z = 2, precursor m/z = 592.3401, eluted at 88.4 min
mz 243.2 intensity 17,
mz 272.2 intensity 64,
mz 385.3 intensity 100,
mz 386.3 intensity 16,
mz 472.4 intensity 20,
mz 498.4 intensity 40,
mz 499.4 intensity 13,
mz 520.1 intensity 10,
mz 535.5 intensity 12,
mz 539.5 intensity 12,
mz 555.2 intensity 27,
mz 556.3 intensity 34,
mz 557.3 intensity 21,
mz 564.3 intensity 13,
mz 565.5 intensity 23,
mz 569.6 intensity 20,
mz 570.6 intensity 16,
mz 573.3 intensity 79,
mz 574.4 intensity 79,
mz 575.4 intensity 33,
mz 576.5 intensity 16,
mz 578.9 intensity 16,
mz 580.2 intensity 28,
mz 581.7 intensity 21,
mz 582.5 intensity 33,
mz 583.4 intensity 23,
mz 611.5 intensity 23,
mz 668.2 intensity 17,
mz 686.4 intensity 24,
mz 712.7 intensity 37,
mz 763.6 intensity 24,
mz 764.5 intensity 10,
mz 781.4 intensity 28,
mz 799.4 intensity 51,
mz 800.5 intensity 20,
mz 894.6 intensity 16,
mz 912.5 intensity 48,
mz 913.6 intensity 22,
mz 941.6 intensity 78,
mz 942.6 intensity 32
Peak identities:
385.3 y3 +IPR
498.4 y4 +I
611.5 y5 +L
712.7 y6 +T
941.6 y8 +GD(cam)
243.2 b2 +LE
472.4 b4 +GD(cam)
573.3 b5 +T
686.4 b6 +L
799.4 b7 +I
912.5 b8 +I
555.2 b5-H2O
781.4 b7-H2O
894.6 b8-H2O
272.2 y2 or a3
386.3 y3 iso1
499.4 y4 iso1
800.5 b7 iso1
913.6 b8 iso1
942.6 y8 iso1
Sequence: LEGD(cam)TLIIPR
Reliability: likely
Precursor neutral mass: 1182.666 Da

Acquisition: The origin of the sample is Homo sapiens. Experimental condition: material: carotid atherosclerotic plaque tissue; clinical group: carotid atherosclerosis; method: SDS-PAGE in-gel tryptic digest, label-free LC-MS/MS; fraction: gel band 1. Digestion was done with trypsin. The fragments were produced by CID. Fragment m/z values are accurate only to about 0.5.